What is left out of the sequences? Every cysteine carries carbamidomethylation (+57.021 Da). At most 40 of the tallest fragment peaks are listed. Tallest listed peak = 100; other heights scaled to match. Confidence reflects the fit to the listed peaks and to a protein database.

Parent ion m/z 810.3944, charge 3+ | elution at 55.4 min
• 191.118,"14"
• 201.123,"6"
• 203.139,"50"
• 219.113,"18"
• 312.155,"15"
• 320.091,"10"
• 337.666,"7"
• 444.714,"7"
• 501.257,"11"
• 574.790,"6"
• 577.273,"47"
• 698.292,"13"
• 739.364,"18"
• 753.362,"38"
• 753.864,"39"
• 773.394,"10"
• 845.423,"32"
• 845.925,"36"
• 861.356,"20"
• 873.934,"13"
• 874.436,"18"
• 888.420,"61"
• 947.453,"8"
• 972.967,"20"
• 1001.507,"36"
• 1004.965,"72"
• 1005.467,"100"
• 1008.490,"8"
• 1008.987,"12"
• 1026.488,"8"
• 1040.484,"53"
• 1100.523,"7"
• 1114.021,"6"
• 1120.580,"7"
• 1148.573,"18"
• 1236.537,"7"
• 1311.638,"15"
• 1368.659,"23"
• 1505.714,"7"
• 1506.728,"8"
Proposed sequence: RGSFEPVDLFYGHIAGM(+15.99)DAFAL [0.99]
Mods: oxidation on M17
Error: +3.8 ppm
Share of listed intensity explained: 88%
Cleavages seen: 15 of 21
Stretches of unproven order: R1-E5, I14-A15, A21-L22
Peak assignments: 191.12 internal AF-CO; 203.14 y2; 219.11 internal AF; 312.16 internal PVD; 320.09 internal GM(+15.99)D; 337.67 b6++; 444.71 b8++; 501.26 b9++; 574.79 b10++; 577.27 b5; 753.36 b13++; 753.86 b13++ isotope; 773.39 b7; 845.42 b15++; 845.93 b15++ isotope; 873.93 b16++; 874.44 b16++ isotope; 888.42 b8; 947.45 b17++; 1001.51 b9; 1004.97 b18++; 1005.47 b18++ isotope; 1040.48 b19++; 1100.52 y11-H2O; 1114.02 b20++; 1120.58 a10; 1148.57 b10; 1311.64 b11; 1368.66 b12; 1505.71 b13; 1506.73 b13 isotope

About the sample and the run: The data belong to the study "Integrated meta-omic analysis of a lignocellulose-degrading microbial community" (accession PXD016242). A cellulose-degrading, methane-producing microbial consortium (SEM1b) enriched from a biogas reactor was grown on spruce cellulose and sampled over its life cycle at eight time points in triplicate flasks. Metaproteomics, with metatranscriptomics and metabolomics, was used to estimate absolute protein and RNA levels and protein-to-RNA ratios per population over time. The sample: organism: SEM1b microbial consortium (Ruminiclostridium thermocellum, Coprothermobacter proteolyticus, Methanothermobacter thermautotrophicus and others); material: cells from culture; medium: spruce cellulose medium; time: 38 h. For digestion, trypsin was used. The instrument in this experiment was Q Exactive; ions were fragmented by HCD.